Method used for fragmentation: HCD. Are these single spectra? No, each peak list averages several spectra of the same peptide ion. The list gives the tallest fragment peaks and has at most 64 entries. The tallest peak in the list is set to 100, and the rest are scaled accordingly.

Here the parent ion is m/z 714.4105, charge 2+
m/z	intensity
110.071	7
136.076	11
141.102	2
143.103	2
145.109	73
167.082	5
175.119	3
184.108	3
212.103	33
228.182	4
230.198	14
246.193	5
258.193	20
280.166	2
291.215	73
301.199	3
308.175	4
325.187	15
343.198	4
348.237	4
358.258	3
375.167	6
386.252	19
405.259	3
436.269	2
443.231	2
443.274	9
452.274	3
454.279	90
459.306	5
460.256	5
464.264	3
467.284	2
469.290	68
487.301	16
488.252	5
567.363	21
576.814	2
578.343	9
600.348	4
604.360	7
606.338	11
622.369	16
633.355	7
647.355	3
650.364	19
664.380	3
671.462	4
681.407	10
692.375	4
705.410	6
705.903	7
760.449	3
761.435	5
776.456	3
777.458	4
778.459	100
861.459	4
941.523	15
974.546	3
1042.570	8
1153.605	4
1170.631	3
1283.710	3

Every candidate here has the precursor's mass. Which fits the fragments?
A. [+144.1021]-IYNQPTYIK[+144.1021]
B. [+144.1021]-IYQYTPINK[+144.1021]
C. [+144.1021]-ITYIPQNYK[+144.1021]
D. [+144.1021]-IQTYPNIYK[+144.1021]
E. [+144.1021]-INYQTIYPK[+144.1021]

Pick D, [+144.1021]-IQTYPNIYK[+144.1021]. Matched b and y ion counts: 5 for A, 4 for B, 5 for C, 14 for D and 3 for E.

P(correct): 99%
Fragment annotation:
  291.215 y1
  454.279 y2
  567.363 y3
  681.407 y4
  778.459 y5
  941.523 y6
  1042.570 y7
  1170.631 y8
  258.193 b1
  386.252 b2
  487.301 b3
  650.364 b4
  861.459 b6
  974.546 b7
  436.269 y2-H2O
  664.380 y4-NH3
  761.435 y5-NH3
  1153.605 y8-NH3
  576.814 y8-H2O^2+
  469.290 b3-H2O
  230.198 a1
  358.258 a2
  459.306 a3
  622.369 a4
  705.410 precursor-H2O^2+
  705.903 precursor-NH3^2+
  184.108 int PN-CO
  212.103 int PN
  325.187 int PNI
  375.167 int YPN
  488.252 int YPNI
  136.076 Y immonium
  145.109 whole tag